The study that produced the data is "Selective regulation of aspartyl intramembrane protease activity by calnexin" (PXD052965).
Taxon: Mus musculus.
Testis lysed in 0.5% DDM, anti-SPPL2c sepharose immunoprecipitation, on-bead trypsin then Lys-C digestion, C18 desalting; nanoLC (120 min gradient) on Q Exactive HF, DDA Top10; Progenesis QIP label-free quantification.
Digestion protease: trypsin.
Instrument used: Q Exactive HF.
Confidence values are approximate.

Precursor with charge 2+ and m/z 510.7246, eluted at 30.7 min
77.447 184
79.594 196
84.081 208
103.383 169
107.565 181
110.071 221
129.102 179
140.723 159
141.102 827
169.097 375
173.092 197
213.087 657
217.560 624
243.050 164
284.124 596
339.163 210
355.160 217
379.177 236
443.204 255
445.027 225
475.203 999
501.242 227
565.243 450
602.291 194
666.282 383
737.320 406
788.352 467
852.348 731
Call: APDATADM(ox)GR [firm]
Molecular formula: C39H65N13O17S | Precursor mass error: +0.4 ppm | Matched intensity: 73% | Bonds covered: 6 of 9 | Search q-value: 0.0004 | Protein match: Alpha-mannosidase 2C1 (Man2c1, Q91W89) | Location: 891-900 | Organism: Mus musculus | Precursor neutral mass: 1019.435 Da | Stretches of unproven order: A6-D7, M8-R10
Marked peaks: [(475.203, "y9++"), (141.102, "a2"), (852.348, "y8"), (213.087, "internal PD"), (284.124, "b3"), (788.352, "y8-CH4SO"), (565.243, "y5"), (737.320, "y7"), (666.282, "y6"), (169.097, "b2"), (443.204, "y9-CH4SO++"), (379.177, "y3"), (501.242, "y5-CH4SO"), (355.160, "b4"), (173.092, "internal AT"), (602.291, "y6-CH4SO")]